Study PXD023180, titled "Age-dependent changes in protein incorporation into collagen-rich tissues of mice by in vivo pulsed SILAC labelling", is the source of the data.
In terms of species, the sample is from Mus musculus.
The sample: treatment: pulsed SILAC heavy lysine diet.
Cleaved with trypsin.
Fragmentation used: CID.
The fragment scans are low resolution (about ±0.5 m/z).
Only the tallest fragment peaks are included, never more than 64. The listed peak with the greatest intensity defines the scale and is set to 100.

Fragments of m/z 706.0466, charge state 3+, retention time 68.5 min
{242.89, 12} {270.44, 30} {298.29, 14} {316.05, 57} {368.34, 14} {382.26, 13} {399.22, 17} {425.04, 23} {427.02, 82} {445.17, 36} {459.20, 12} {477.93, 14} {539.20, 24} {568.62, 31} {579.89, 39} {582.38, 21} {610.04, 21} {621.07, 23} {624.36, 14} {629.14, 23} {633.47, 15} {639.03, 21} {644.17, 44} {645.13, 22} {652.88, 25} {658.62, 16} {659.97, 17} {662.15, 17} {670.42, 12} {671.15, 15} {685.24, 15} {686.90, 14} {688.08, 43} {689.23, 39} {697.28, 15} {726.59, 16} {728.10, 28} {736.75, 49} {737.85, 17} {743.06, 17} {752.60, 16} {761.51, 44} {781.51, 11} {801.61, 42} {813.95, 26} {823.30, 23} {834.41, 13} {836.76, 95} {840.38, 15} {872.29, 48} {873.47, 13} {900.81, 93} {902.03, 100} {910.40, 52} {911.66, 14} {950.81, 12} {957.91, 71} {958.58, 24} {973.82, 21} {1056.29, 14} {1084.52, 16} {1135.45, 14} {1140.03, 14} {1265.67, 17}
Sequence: SDLEAQVESLK[Label:13C(6)]EELLC[Carbamidomethyl]LK[Label:13C(6)] (more likely than not) or SDLEAQVESLK[Label:13C(6)]EELIC[Carbamidomethyl]LK[Label:13C(6)] (less likely)
These differ only by I and L, which have the same mass.
Labelled peaks (best match): y(14) 2+ or b(15)-H2O 2+ = 836.76; y(15) 2+ = 900.81; y(16) 2+ = 957.91; b(3) = 316.05; y(7) = 910.40; y(12) 2+ = 736.75; b(8) = 872.29; b(6) = 644.17; b(4) = 445.17; y(4) = 539.20; b(6) iso1 = 645.13; b(8) iso1 = 873.47; y(6) = 781.51